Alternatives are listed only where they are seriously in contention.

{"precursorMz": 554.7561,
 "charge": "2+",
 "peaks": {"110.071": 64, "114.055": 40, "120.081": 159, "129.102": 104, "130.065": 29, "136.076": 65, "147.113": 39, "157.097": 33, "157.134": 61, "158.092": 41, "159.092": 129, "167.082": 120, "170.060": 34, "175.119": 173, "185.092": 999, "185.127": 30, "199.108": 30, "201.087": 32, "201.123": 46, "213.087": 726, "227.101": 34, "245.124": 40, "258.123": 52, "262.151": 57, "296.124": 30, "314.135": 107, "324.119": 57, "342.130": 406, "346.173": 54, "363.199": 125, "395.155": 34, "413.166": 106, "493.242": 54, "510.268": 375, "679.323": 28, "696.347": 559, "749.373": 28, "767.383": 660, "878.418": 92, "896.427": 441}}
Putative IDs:
1. [Delta:H(2)C(2)]-DAEAWFTSR, probability 0.80
Observed mass: 1107.498 Da
Peak annotations: a2 185.092, b2 213.087, y6 767.383, y5 696.347, y7 896.427, b3 342.130, y4 510.268, y1 175.119, F immonium 120.081, W immonium 159.092, y3 363.199, a3 314.135, b4 413.166, y7-H2O 878.418, y2 262.151, b3-H2O 324.119, y3-NH3 346.173, y4-NH3 493.242, internal AW 258.123, y1-NH3 158.092, y2-NH3 245.124, a1 114.055, b4-H2O 395.155, internal AE 201.087, y5-NH3 679.323, y6-H2O 749.373

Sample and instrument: The sample material stems from Homo sapiens. Sample conditions: material: integrin adhesion complexes from keratinocytes; time: 72 h culture; extract: DTBP-crosslinked integrin adhesion complex isolation, in-gel trypsin digestion. Digestion enzyme: trypsin. Data acquired on Q Exactive HF.